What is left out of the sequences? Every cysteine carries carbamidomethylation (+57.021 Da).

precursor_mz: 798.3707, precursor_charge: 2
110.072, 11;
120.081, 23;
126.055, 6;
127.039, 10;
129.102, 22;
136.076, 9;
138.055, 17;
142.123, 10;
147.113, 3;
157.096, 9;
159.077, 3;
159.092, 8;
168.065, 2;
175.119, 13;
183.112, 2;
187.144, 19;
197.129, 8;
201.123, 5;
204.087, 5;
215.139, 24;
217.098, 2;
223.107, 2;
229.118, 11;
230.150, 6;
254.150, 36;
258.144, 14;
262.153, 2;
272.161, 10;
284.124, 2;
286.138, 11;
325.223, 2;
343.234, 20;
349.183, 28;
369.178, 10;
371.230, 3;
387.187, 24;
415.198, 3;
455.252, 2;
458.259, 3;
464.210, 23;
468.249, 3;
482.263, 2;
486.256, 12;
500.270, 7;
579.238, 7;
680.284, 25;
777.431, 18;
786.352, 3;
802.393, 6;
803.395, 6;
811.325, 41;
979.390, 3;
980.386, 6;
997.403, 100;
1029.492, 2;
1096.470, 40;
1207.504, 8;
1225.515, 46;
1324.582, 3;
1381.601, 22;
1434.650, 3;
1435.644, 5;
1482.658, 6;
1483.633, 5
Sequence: ITGVEVWMTDDSSR
Posterior probability: 0.99
Elemental formula: C67H106N18O25S
Precursor mass error: -1.8 ppm
Explained intensity: 76%
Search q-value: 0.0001
Neutral mass: 1594.727 Da
Annotated peaks: 997.403: y8, 1225.515: y10, 811.325: y7, 1096.470: y9, 254.150: b3-18, 349.183: y3, 680.284: y6, 387.187: internal-TGVE, 215.139: b2, 464.210: y4, 1381.601: y12, 129.102: internal-GV-28, 343.234: a4, 187.144: a2, 258.144: internal-TGV, 175.119: y1, 286.138: internal-GVE, 229.118: internal-VE, 272.161: b3, 157.096: internal-GV, 1207.504: y10-18, 197.129: b2-18, 159.092: Imm-W, 579.238: y5, 500.270: b5, 980.386: y8-17, 1482.658: y13, 201.123: internal-VE-28, 159.077: internal-TG, 1324.582: y11, 979.390: y8-18, 415.198: internal-EVW, 371.230: b4, 262.153: y2, 482.263: b5-18

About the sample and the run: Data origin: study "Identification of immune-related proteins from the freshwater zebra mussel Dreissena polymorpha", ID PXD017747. The sample under study is from Dreissena polymorpha. The sample was digested using trypsin. Source instrument: Q Exactive HF.